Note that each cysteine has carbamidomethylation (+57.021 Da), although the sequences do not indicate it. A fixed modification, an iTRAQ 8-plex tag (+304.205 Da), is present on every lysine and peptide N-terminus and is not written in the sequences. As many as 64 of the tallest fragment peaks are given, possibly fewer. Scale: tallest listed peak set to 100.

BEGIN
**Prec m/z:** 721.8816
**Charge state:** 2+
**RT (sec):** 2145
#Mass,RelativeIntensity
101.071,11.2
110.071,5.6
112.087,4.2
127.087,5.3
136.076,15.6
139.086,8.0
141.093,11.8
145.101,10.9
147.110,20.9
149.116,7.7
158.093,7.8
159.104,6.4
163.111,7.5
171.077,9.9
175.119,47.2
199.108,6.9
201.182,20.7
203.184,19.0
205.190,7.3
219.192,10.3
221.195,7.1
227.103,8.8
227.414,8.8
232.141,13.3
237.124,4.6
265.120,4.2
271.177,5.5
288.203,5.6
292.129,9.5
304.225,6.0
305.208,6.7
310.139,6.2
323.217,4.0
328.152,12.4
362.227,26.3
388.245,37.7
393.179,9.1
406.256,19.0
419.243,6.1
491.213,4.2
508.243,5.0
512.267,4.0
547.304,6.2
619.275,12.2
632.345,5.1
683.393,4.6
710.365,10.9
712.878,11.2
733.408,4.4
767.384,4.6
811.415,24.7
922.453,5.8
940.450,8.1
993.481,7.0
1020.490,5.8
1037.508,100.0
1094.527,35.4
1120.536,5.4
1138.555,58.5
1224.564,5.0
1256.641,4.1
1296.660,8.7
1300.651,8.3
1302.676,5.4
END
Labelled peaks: 1037.508 y8 | 1138.555 b7-NH3 | 175.119 y1 | 811.415 y6 | 406.256 b1 | 136.076 imm. Y | 328.152 internal-PET | 619.275 internal-PETYQ | 712.878 precursor-H2O^2 | 101.071 imm. Q | 710.365 y5 | 292.129 internal-YQ | 393.179 internal-TYQ | 227.103 internal-PE | 940.450 y7 | 158.093 y1-NH3 | 199.108 internal-PE-CO | 310.139 internal-PET-H2O | 547.304 y4 | 419.243 y3 | 922.453 y7-H2O | 1020.490 y8-NH3 | 288.203 y2 | 271.177 y2-NH3 | 632.345 b3 | 237.124 internal-TY-CO | 733.408 b4 | 491.213 internal-PETY | 265.120 internal-TY | 112.087 imm. R-NH3
ID: TPETYQMLR, secure, 99%
Elemental formula: C56[13C]7H103N16[15N]O19S | Calculated monoisotopic mass: 1441.7542 Da | Error: -3.8 ppm | Share of listed intensity explained: 55% | Backbone bonds with an ion: 8 of 8 | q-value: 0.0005 | Species: Capra hircus | Measured neutral mass: 1441.749 Da

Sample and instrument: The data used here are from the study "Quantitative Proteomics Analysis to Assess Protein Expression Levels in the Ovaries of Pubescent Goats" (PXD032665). Biological source: Capra hircus. Experimental condition: strain: Anhui white goat; material: ovary; itraq mix: prepubertal and pubertal ovaries. Digestion was done with trypsin. Instrument for these spectra: Q Exactive HF.